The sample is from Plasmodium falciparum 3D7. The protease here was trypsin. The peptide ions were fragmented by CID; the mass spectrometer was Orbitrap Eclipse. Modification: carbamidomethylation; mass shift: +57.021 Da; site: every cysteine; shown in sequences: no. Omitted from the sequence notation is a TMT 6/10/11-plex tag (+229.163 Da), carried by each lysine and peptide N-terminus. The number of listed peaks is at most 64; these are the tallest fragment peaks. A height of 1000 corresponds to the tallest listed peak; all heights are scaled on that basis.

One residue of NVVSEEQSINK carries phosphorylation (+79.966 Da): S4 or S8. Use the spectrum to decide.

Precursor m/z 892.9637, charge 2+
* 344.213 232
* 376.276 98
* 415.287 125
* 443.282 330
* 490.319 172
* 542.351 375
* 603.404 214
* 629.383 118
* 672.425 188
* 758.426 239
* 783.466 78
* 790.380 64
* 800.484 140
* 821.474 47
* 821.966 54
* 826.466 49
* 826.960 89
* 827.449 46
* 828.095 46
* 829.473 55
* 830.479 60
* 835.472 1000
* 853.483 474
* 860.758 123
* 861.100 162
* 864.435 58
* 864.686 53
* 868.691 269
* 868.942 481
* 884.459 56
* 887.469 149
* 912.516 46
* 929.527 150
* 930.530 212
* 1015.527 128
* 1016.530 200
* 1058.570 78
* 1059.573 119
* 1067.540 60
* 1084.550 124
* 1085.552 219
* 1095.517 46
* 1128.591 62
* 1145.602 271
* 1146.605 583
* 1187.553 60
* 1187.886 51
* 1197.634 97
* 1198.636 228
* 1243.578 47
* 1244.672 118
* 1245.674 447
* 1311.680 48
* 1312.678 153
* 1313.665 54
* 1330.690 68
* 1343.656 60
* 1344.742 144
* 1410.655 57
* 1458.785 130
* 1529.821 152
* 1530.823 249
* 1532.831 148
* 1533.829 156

b5 at 758.426, b6 at 887.469 and b7 at 1015.527: consistent with S8, not with S4. The answer is S8, corresponding to NVVSEEQS[Phospho]INK.

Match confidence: very high, 99%
Ions assigned:
376.276  y1
490.319  y2
603.404  y3
1243.578  y8
344.213  b1
443.282  b2
542.351  b3
629.383  b4
758.426  b5
887.469  b6
1015.527  b7
672.425  y4-98
800.484  y5-98
929.527  y6-98
1058.570  y7-98
1145.602  y8-98
1244.672  y9-98
1084.550  b8-98
1197.634  b9-98
1311.680  b10-98
415.287  a2
884.459  p-17^2